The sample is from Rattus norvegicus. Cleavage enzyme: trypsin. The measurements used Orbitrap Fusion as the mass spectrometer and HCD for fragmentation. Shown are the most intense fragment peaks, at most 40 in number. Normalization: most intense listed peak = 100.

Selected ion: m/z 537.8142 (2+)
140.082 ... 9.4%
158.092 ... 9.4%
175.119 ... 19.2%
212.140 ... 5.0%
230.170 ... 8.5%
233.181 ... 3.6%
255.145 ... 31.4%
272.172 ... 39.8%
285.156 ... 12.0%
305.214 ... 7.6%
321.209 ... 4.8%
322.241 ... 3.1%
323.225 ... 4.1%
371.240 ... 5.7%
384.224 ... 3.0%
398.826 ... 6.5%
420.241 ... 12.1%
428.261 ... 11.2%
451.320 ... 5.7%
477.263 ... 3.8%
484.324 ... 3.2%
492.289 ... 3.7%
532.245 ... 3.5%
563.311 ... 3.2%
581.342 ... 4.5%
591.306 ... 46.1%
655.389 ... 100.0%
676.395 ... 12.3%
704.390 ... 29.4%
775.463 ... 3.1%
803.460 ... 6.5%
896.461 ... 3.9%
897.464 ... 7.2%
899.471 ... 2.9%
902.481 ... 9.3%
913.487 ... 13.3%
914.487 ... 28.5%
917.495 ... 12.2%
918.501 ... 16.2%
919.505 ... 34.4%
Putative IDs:
1. (+304.21)-DGNLVPR, probability 0.99
PTMs: a TMTpro tag on the N-terminus; Matched intensity: 64%; Backbone bonds with an ion: 6 of 6; Observed mass: 1073.614 Da
Peak labels: y1-NH3 = 158.09, y1 = 175.12, y2-NH3 = 255.15, y2 = 272.17, internal GNL = 285.16, tag ion = 305.21, y3 = 371.24, internal GNLV = 384.22, b1 = 420.24, b2 = 477.26, y4 = 484.32, a3 = 563.31, y5-NH3 = 581.34, b3 = 591.31, y6 = 655.39, a4 = 676.40, b4 = 704.39, a5 = 775.46, b5 = 803.46